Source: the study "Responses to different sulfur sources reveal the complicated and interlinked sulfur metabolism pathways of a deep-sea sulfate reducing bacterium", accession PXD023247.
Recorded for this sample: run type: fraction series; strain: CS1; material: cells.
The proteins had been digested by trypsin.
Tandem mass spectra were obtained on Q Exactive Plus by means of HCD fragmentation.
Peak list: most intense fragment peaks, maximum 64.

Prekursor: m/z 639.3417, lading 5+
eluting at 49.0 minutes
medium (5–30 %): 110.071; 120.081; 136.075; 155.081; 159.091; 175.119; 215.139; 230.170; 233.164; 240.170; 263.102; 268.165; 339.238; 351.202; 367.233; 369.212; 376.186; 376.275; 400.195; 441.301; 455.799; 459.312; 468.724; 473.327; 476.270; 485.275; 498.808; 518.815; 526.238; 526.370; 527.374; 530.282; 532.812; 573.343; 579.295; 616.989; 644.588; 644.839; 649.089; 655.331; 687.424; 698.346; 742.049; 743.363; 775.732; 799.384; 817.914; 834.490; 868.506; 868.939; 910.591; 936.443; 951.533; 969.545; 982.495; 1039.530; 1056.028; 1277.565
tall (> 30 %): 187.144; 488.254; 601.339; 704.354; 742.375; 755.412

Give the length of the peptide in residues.
24 residues long.

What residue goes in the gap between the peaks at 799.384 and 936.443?
That is a gap of 137.059, so it matches histidine (H) (residue mass 137.059).

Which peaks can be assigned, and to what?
{"b3": 601.339, "y16^3": 704.354, "b2": 488.254, "b5": 755.412, "LT-28 internal": 187.144, "y15^3": 655.331, "y7": 799.384, "y4": 530.282, "y14^3": 616.989, "cleaved tag": 230.170, "F immonium": 120.081, "PG internal": 155.081, "b7-18": 951.533, "y8^2": 468.724, "y17^3": 742.049, "y11": 1277.565, "y18^3": 775.732, "LT internal": 215.139, "IPG internal": 268.165, "b7": 969.545, "H immonium": 110.071, "a3": 573.343, "y8": 936.443, "TK[TMT6plex]-18 internal": 441.301, "y16^2": 1056.028, "y1": 175.119, "y13^3": 579.295, "FD internal": 263.102, "y9^2": 526.238, "IFD internal": 376.186, "y7^2": 400.195, "PGLT internal": 369.212, "y12^2": 817.914, "DLTK[TMT6plex] internal": 687.424, "TK[TMT6plex] internal": 459.312, "y15^2": 982.495}

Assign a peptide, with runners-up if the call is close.
#1 [TMT6plex]-EEIPGLTIFDLTK[TMT6plex]PEDHGPDFHAR [99%]